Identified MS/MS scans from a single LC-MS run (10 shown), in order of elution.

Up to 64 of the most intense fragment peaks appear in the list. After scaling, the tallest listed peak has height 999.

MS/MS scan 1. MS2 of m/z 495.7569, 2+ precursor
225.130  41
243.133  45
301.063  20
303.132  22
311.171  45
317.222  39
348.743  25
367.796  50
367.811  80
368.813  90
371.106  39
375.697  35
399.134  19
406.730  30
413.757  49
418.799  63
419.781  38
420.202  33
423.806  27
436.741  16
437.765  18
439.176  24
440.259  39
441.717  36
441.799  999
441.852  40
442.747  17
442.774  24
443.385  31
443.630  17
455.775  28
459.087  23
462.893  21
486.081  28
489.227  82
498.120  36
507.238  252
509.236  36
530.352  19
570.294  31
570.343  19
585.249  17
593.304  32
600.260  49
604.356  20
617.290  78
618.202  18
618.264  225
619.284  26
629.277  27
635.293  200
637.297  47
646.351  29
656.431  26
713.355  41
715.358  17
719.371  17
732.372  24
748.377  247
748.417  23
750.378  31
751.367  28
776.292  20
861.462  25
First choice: ELLQSSGEK - 0.99
Peak annotations: b2 = 243.133, y4 = 420.202, y5-18 = 489.227, y5 = 507.238, y6-18 = 617.290, y6-17 = 618.264, y6 = 635.293, b7 = 715.358, y7 = 748.377, y8 = 861.462

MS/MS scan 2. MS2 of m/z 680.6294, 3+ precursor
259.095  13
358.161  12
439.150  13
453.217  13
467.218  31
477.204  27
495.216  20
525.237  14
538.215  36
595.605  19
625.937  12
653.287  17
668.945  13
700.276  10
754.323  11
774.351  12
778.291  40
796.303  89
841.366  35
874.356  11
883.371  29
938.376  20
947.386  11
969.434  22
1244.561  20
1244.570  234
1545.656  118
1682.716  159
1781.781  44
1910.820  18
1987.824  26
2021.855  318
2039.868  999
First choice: EEVHGEDPVNRDEEEEK - 0.90
Peak annotations: b3 = 358.161, b4-18 = 477.204, b4 = 495.216, b7-18 = 778.291, b7 = 796.303, b15-17^2 = 874.356, b16-18^2 = 938.376, b16^2 = 947.386, b11-18 = 1244.561, y10 = 1244.570, y13 = 1545.656, y14 = 1682.716, y15 = 1781.781, y16 = 1910.820, p = 2039.868

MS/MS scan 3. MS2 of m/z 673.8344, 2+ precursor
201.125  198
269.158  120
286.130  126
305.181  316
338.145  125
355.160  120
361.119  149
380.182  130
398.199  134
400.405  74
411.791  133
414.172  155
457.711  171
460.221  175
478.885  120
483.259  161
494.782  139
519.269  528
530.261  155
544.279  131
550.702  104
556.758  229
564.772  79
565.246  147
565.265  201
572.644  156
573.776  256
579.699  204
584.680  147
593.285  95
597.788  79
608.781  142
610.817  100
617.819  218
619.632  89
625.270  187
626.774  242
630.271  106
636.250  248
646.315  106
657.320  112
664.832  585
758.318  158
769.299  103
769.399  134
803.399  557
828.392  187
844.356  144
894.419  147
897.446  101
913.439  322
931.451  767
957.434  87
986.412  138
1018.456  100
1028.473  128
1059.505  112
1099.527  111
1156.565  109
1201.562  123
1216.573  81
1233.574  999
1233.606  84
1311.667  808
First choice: LSSQQFHEAATK - 0.99
Peak annotations: b2 = 201.125, int HEA = 338.145, b4-18 = 398.199, int FHE = 414.172, y8-17^2 = 457.711, y5 = 519.269, y9^2 = 530.261, y10-18^2 = 564.772, y10-17^2 = 565.265, y10^2 = 573.776, y11-17^2 = 608.781, p-18^2 = 664.832, y7 = 803.399, b7 = 828.392, y8-18 = 913.439, y8 = 931.451, b8 = 957.434, b9 = 1028.473, y9 = 1059.505, y11 = 1233.574

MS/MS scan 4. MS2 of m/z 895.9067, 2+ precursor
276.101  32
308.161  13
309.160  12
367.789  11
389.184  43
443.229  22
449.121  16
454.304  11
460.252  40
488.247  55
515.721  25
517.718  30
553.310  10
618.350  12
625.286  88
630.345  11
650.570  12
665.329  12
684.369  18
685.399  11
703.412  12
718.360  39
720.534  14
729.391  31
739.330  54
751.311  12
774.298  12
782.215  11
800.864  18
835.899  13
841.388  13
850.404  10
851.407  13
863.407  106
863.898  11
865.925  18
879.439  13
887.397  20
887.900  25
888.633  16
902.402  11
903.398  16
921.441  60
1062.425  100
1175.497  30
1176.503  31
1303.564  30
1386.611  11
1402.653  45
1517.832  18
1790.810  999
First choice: M[+15.9949]QLVQLC[+57.0215]YNPDHEK - 0.99
Peak annotations: b2 = 276.101, b3 = 389.184, a4 = 460.252, b4 = 488.247, y5 = 625.286, b6 = 729.391, y6 = 739.330, p-17^2 = 887.397, p-17^2 isotope = 887.900, y7 = 902.402, y8 = 1062.425, y9 = 1175.497, y9 isotope = 1176.503, y10 = 1303.564, y11 = 1402.653, p = 1790.810

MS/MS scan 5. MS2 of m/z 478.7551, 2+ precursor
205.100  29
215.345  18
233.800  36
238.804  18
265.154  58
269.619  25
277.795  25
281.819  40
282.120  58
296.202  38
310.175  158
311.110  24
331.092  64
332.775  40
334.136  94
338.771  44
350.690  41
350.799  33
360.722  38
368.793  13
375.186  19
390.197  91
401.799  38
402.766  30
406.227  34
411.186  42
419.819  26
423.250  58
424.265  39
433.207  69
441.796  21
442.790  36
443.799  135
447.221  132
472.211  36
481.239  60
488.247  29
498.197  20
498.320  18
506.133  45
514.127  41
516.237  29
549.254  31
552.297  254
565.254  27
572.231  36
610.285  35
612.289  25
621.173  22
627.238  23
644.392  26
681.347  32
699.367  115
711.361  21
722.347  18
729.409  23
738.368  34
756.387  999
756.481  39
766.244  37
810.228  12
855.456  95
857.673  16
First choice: TVGFELYK - 0.99
Peak annotations: y2 = 310.175, int GFE = 334.136, int FEL = 390.197, y3-17 = 406.227, int VGFE = 433.207, int GFEL = 447.221, b5-18 = 516.237, y4 = 552.297, y5 = 699.367, y6 = 756.387, y7 = 855.456

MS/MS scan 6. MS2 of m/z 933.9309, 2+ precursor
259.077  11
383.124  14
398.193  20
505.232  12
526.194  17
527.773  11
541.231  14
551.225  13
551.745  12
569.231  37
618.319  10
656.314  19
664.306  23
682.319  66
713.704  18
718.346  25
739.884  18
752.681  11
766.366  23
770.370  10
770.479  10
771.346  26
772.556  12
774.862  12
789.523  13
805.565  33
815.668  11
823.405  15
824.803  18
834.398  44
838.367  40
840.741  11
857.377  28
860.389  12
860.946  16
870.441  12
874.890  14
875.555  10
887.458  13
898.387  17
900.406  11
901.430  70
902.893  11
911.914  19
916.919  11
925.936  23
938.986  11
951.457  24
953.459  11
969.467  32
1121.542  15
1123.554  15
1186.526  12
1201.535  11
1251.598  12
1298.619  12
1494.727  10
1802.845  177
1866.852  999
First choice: [+42.0106]-M[+15.9949]LEHLSSLPTQM[+15.9949]DYK - 0.90
Peak annotations: b4-18 = 551.225, b4 = 569.231, b5-64 = 618.319, b5-18 = 664.306, b5 = 682.319, y12^2 = 718.346, y7-64 = 834.398, b7-18 = 838.367, y7 = 898.387, b8-18 = 951.457, b8 = 969.467, y10-64 = 1121.542, y11 = 1298.619, p = 1866.852

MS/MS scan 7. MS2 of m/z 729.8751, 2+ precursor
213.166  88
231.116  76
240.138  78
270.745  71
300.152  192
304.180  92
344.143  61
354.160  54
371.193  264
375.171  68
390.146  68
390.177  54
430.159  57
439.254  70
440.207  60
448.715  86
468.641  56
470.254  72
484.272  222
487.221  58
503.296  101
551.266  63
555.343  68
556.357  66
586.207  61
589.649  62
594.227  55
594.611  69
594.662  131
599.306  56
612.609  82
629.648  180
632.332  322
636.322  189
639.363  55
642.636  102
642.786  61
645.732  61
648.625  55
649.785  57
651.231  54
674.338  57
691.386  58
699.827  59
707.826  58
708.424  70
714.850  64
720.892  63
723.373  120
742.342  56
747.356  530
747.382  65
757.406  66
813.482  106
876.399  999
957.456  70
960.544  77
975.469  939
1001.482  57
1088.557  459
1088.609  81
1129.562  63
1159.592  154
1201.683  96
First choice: GLEAIVEDEVTQR - 0.99
Peak annotations: b3 = 300.152, int VED = 344.143, b4 = 371.193, b5 = 484.272, y4 = 503.296, y5 = 632.332, y6 = 747.356, y7 = 876.399, y8-18 = 957.456, y8 = 975.469, y9 = 1088.557, y10 = 1159.592

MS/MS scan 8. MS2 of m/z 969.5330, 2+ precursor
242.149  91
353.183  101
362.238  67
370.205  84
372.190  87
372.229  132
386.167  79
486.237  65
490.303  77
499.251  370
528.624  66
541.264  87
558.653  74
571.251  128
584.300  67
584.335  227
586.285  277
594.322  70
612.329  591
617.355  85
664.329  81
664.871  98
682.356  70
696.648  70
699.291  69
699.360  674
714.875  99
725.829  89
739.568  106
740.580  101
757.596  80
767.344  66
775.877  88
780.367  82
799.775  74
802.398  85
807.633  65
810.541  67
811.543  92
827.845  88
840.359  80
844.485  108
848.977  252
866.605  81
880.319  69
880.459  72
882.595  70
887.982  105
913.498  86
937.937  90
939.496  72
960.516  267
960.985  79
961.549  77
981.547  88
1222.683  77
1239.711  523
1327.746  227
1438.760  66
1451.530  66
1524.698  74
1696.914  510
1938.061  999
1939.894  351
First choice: LQQEISPALNNLQQTLK - 0.90
Peak annotations: b2 = 242.149, b3-17 = 353.183, b3 = 370.205, int QQE = 386.167, b4 = 499.251, a5 = 584.335, b5-18 = 594.322, b5 = 612.329, y5 = 617.355, b6 = 699.360, y7 = 844.485, y15^2 = 848.977, p-18^2 = 960.516, y11-17 = 1222.683, y11 = 1239.711, y15 = 1696.914, p = 1938.061

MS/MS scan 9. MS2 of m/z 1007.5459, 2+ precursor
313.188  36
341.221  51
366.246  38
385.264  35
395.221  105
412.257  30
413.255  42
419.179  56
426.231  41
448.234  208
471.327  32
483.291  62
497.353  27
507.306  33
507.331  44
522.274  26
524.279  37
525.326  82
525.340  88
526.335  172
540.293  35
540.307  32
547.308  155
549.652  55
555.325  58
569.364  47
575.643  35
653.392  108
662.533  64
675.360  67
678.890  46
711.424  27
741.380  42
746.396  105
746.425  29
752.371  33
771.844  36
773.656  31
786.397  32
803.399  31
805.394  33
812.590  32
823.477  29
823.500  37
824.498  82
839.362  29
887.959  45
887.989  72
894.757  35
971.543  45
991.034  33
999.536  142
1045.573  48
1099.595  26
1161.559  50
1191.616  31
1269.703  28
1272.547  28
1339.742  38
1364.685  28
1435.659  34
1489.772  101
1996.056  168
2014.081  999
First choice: QLAVLGAGLM[+15.9949]GAGIAQVSVDK - 0.90
Peak annotations: b3 = 313.188, int AVLG = 341.221, b4-17 = 395.221, b4 = 412.257, y4 = 448.234, b5-18 = 507.331, b5 = 525.340, y5 = 547.308, b7 = 653.392, y6 = 675.360, y7 = 746.396, b9 = 823.500, y12 = 1191.616, b15 = 1339.742, y16 = 1489.772

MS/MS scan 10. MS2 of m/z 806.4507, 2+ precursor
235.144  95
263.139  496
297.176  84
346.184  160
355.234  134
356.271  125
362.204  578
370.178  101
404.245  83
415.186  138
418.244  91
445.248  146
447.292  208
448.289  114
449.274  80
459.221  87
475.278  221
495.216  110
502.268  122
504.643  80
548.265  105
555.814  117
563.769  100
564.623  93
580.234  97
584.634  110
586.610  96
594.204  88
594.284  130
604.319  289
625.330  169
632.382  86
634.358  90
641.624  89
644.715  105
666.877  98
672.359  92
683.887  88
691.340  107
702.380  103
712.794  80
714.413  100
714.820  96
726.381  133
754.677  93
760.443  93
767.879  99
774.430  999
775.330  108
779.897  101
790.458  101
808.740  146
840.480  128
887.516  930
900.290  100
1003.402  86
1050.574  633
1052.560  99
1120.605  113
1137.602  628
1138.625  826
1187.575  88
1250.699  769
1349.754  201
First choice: YVVLSYLGLLSQEK - 0.99
Peak annotations: a2 = 235.144, b2 = 263.139, b3 = 362.204, y5 = 604.319, y12-17^2 = 666.877, y7 = 774.430, y8 = 887.516, y9 = 1050.574, y10 = 1137.602, y11 = 1250.699, y12 = 1349.754

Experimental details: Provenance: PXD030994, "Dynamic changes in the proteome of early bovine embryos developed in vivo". Source organism: Bos taurus. The study follows proteome changes across preimplantation development of bovine embryos produced in vivo in superovulated, inseminated donor cows. Pools of embryos at successive stages (8-12 cell, morula, compact morula, blastocyst in these runs) were compared by label-free spectral counting, with pairwise comparisons between consecutive stages. The sample: strain: Holstein (donor dams); material: pooled embryos; setting: developed in vivo; time: 8-12 cell stage. The digesting enzyme was trypsin. Measurements were performed with timsTOF Pro as the instrument.